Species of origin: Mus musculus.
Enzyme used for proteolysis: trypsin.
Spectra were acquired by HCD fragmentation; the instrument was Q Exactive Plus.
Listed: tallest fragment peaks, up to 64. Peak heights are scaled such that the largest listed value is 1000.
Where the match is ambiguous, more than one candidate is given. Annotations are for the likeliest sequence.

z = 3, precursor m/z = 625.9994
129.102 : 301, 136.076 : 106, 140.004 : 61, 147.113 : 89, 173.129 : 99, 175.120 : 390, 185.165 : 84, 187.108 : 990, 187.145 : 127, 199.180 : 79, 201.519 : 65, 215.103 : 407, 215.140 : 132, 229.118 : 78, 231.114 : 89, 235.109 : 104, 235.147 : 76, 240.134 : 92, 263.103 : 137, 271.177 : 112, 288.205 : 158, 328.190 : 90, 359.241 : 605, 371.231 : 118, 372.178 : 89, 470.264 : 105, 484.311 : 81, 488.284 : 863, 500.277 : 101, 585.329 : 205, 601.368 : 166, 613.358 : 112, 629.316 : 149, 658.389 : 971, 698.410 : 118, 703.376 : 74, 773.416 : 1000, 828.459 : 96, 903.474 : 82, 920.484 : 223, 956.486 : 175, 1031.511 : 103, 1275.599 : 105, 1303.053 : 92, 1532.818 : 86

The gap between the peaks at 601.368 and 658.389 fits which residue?
Observed 57.021, residue mass 57.021, matched to glycine (G).

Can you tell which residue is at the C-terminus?
Arginine [R].

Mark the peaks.
175.120 y1 +R; 288.205 y2 +L; 359.241 y3 +A; 488.284 y4 +E; 601.368 y5 +L; 658.389 y6 +G; 773.416 y7 +D; 920.484 y8 +F; 215.103 b2 +DV; 328.190 b3 +I; 585.329 b5 +KE; 698.410 b6 +I; 956.486 b8 +EE; 1275.599 b11 +FDG; 271.177 y2-NH3; 1031.511 y9-H2O; 187.108 a2; 235.109 int. FD-CO; 263.103 int. FD; 371.231 int. IKE; 372.178 int. EIE; 484.311 int. IKEI

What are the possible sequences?
1) DVIKEIEEFDGLEALR (very strong, 99%)